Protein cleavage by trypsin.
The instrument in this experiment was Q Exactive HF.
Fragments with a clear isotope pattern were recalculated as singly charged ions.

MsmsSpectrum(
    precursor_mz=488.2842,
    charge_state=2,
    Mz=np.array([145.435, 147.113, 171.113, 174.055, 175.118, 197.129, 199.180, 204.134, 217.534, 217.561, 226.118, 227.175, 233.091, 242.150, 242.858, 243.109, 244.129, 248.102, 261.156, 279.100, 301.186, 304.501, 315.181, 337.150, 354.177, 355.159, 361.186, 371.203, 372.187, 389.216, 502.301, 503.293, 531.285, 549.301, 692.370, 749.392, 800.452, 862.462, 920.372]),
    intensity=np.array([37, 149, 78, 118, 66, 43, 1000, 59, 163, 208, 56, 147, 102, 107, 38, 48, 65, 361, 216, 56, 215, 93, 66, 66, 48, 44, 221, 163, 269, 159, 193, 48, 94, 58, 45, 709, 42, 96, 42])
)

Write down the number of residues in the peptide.
Peptide length = 8 residues.

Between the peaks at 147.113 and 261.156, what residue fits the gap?
Delta = 114.043; match: asparagine (N) (residue mass 114.043).

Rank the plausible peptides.
  LLGW[Trp->Kynurenin]IQNK	fairly high, 90%

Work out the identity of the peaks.
199.180 (a2) | 749.392 (y6) | 248.102 (internal GW[Trp->Kynurenin]) | 372.187 (y3-NH3) | 361.186 (internal LGW[Trp->Kynurenin]) | 261.156 (y2) | 502.301 (y4) | 371.203 (y3-H2O) | 389.216 (y3) | 147.113 (y1) | 227.175 (b2) | 242.150 (internal IQ) | 171.113 (internal LG) | 244.129 (y2-NH3) | 243.109 (internal QN) | 692.370 (y5)

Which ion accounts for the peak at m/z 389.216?
You are looking at y3 at m/z 389.216, which corresponds to the last 3 residues (QNK), charge 1+.

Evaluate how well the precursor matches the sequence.
The theoretical m/z is 488.2847, which gives an error of -1.1 ppm.